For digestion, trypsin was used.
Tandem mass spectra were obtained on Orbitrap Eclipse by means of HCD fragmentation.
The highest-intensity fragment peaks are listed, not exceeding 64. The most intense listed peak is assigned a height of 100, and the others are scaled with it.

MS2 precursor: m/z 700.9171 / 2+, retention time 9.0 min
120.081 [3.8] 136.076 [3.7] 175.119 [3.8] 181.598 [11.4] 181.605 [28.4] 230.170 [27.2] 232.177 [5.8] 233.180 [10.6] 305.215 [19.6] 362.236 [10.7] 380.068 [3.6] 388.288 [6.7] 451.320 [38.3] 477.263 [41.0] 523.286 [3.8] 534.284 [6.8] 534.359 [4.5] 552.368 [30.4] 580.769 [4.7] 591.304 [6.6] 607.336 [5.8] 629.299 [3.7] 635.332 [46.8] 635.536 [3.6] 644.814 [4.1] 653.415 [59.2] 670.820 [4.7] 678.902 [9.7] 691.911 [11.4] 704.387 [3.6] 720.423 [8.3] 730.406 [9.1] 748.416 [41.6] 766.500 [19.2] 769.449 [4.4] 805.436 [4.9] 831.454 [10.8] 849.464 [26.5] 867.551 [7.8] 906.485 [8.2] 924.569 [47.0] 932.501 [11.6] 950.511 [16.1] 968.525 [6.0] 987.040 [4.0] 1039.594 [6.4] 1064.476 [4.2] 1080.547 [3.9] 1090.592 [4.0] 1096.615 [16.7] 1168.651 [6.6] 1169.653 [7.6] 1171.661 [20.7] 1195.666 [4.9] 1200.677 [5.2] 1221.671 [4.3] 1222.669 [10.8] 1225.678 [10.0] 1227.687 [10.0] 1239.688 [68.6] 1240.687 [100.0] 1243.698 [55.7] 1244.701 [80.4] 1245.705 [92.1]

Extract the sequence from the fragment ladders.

The neutral mass is 1399.820 Da for the 2+ precursor at m/z 700.9171.

y series, read from the C-terminus, starting from water plus a proton (19.018):
y1 451.320: +432.302 = K(+304.21)
y2 552.368: +101.048 = T
y3 653.415: +101.047 = T
y4 766.500: +113.085 = L/I
y5 867.551: +101.051 = T
y6 924.569: +57.018 = G
y7 1039.594: +115.025 = D
From the final y ion to the whole peptide (MH+): 361.23 = G with the terminal +304.21

Stepping through the b ions from the N-terminus, beginning from a proton (1.007):
b1 362.236: +361.229 = G with the terminal +304.21
b2 477.263: +115.027 = D
b3 534.284: +57.021 = G
b4 635.332: +101.048 = T
b5 748.416: +113.084 = L/I
b6 849.464: +101.048 = T
b7 950.511: +101.047 = T
From the final b ion to the whole peptide (MH+ minus water): 432.31 = K(+304.21)

The spectrum matches (+304.21)-GDGTITTK(+304.21), whose calculated mass is 1399.817 Da. The steps do not tell L from I, so the letters chosen there are not shown by the ladders.

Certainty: firm
What each peak is: [(653.42, "y3"), (924.57, "y6"), (635.33, "b4"), (748.42, "b5"), (477.26, "b2"), (451.32, "y1"), (552.37, "y2"), (849.46, "b6"), (305.22, "whole tag"), (766.50, "y4"), (950.51, "b7"), (932.50, "b7-H2O"), (691.91, "parent-H2O^2"), (831.45, "b6-H2O"), (362.24, "b1"), (730.41, "b5-H2O"), (720.42, "a5"), (867.55, "y5"), (534.28, "b3"), (1039.59, "y7"), (607.34, "a4"), (534.36, "y2-H2O")]